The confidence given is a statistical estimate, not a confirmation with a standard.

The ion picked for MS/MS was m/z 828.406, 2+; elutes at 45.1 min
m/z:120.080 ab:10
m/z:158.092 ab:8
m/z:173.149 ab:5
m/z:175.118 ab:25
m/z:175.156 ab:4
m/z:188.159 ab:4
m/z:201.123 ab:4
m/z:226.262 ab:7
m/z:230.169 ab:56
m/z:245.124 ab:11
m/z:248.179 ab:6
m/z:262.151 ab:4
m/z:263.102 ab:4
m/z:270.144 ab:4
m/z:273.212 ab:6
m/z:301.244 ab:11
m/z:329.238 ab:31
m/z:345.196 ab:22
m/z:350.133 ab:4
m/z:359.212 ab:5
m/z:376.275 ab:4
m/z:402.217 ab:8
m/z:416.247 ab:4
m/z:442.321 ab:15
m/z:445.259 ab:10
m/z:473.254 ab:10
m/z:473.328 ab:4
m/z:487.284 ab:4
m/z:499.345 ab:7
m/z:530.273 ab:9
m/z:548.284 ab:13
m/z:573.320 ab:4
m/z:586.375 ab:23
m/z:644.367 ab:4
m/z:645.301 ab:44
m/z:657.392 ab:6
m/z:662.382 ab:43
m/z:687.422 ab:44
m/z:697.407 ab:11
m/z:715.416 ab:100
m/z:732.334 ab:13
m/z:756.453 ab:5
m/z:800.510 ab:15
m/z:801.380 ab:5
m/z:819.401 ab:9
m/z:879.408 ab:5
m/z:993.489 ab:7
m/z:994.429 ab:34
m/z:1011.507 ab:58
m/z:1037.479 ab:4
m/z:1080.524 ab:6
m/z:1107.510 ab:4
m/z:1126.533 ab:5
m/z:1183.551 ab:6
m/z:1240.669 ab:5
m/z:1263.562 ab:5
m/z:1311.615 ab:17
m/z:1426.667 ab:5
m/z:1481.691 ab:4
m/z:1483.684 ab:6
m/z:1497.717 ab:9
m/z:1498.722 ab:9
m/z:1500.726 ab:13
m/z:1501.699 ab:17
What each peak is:
m/z 120.08: F immonium
m/z 158.09: y1-17
m/z 175.12: y1
m/z 201.12: internal LS
m/z 230.17: intact tag
m/z 245.12: y2-17
m/z 262.15: y2
m/z 263.10: internal FD
m/z 345.20: b1
m/z 350.13: internal N[+0.9840]SF
m/z 402.22: b2
m/z 445.26: a3
m/z 473.25: b3
m/z 530.27: b4
m/z 644.37: y6-18
m/z 645.30: b5
m/z 662.38: y6
m/z 732.33: b6
m/z 819.40: prec-18^2
m/z 879.41: b7
m/z 993.49: y9-18
m/z 994.43: b8
m/z 1011.51: y9
m/z 1107.51: b9
m/z 1126.53: y10
m/z 1183.55: y11
m/z 1263.56: b11-18
m/z 1311.62: y13
m/z 1481.69: b13
Peptide call: [+229.1629]-DGAGN[+0.9840]SFDLSSLSR
Certainty: almost certain, 99%
Modifications: a TMT 6/10/11-plex tag on the N-terminus and deamidation on N5; Monoisotopic mass: 1654.8001 Da; Share of listed intensity explained: 51%; Protein match: Cation-independent mannose-6-phosphate receptor (IGF2R, P11717); Location: 1373-1386; Species: Homo sapiens; Observed mass: 1654.797 Da

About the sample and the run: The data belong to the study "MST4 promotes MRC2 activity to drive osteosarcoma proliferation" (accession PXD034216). Sample: Homo sapiens. Sample details: strain: SaOS-2; material: osteosarcoma cells; tmt mix: MST4 overexpression and empty vector control, three replicates each. Proteins were subjected to digestion with trypsin. Setup: Orbitrap Fusion, HCD.